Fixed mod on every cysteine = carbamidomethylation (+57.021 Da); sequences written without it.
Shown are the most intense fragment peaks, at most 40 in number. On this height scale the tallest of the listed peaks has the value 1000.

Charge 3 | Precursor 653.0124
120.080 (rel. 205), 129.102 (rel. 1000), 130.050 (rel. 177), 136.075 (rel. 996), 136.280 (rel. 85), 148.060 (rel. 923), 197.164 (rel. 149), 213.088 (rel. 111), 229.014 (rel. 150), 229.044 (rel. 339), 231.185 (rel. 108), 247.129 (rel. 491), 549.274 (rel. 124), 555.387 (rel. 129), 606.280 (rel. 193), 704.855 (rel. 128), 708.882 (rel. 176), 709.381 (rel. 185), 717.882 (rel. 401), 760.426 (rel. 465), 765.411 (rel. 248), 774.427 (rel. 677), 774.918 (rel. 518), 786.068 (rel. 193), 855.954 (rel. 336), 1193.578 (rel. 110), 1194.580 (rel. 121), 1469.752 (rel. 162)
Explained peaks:
ion	m/z
y1	148.06
y2	247.13
b5	555.39
b13^2	717.88
b14^2	774.43
b15^2	855.95
y1-18	130.05
b13-18^2	708.88
b13-17^2	709.38
b14-18^2	765.41
int. PD	213.09
Imm-Y	136.08
Top candidate: KIITVEKHPDADSLYVE
Chance of being right: 0.90
Lower-ranked matches: none found
PTMs: none
Monoisotopic mass: 1956.0204 Da
Precursor error: -2.6 ppm
Explained intensity: 54%
Cleavages seen: 5 of 16
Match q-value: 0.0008
Protein match: Tyrosine--tRNA ligase, cytoplasmic (YARS1, P54577)
Position in protein: 374-390
Protein's organism: Homo sapiens

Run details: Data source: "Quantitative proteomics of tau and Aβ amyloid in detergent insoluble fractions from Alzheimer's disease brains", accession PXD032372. The sample analysed here came from Homo sapiens. Experimental condition: material: frontal cortex; clinical group: Alzheimer's disease. Protein cleavage by Lys-N. Spectra were recorded on Orbitrap Eclipse using HCD fragmentation.